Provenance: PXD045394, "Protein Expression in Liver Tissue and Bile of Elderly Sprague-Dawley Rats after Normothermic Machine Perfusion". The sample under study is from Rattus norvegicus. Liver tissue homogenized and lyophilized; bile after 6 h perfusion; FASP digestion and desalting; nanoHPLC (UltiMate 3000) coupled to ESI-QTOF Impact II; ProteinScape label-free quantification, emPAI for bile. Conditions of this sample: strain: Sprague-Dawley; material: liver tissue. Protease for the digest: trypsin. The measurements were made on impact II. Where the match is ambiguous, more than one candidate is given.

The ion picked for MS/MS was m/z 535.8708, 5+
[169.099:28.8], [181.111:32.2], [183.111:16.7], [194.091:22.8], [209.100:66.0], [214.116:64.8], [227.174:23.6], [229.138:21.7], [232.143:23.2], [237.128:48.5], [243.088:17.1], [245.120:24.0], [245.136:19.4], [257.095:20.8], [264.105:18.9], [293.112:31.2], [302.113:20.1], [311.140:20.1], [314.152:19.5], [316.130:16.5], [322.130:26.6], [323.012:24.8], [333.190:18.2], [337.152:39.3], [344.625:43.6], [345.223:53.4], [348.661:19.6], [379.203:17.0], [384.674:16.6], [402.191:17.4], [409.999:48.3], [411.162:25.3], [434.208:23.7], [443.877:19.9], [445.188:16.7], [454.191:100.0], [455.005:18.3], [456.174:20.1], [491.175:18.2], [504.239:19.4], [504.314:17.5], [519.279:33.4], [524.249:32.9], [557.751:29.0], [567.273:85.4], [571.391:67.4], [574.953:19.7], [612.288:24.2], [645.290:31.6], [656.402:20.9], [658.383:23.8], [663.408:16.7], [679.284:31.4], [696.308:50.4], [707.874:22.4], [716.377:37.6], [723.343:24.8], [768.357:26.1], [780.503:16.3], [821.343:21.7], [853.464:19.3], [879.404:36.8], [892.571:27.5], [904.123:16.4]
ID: HAMNLEAVNTYEGTHDIHALILGR (confidence 0.90)
PTMs: none | Formula: C116H183N35O36S | Mass error: -4.1 ppm | Matched intensity: 36% | Protein: Glutaryl-CoA dehydrogenase, mitochondrial (Gcdh, A6IY64) | Protein positions: 412-435
Fragment ions:
[169.099:28.8] ?, [181.111:32.2] a2, [183.111:16.7] ?, [194.091:22.8] ?, [209.100:66.0] b2, [214.116:64.8] ?, [227.174:23.6] ?, [229.138:21.7] ?, [232.143:23.2] y2, [237.128:48.5] ?, [243.088:17.1] ?, [245.120:24.0] ?, [245.136:19.4] ?, [257.095:20.8] ?, [264.105:18.9] ?, [293.112:31.2] ?, [302.113:20.1] ?, [311.140:20.1] ?, [314.152:19.5] ?, [316.130:16.5] ?, [322.130:26.6] b3-H2O, [323.012:24.8] ?, [333.190:18.2] ?, [337.152:39.3] ?, [344.625:43.6] ?, [345.223:53.4] y3, [348.661:19.6] b6^2, [379.203:17.0] ?, [384.674:16.6] ?, [402.191:17.4] ?, [409.999:48.3] ?, [411.162:25.3] internal-GTHD, [434.208:23.7] ?, [443.877:19.9] ?, [445.188:16.7] ?, [454.191:100.0] b4, [455.005:18.3] ?, [456.174:20.1] ?, [491.175:18.2] ?, [504.239:19.4] ?, [504.314:17.5] ?, [519.279:33.4] ?, [524.249:32.9] ?, [557.751:29.0] ?, [567.273:85.4] b5, [571.391:67.4] y5, [574.953:19.7] ?, [612.288:24.2] ?, [645.290:31.6] ?, [656.402:20.9] ?, [658.383:23.8] ?, [663.408:16.7] ?, [679.284:31.4] b6-NH3, [696.308:50.4] b6, [707.874:22.4] y13-NH3^2, [716.377:37.6] y13^2, [723.343:24.8] ?, [768.357:26.1] ?, [780.503:16.3] ?, [821.343:21.7] ?, [853.464:19.3] ?, [879.404:36.8] ?, [892.571:27.5] y8, [904.123:16.4] ?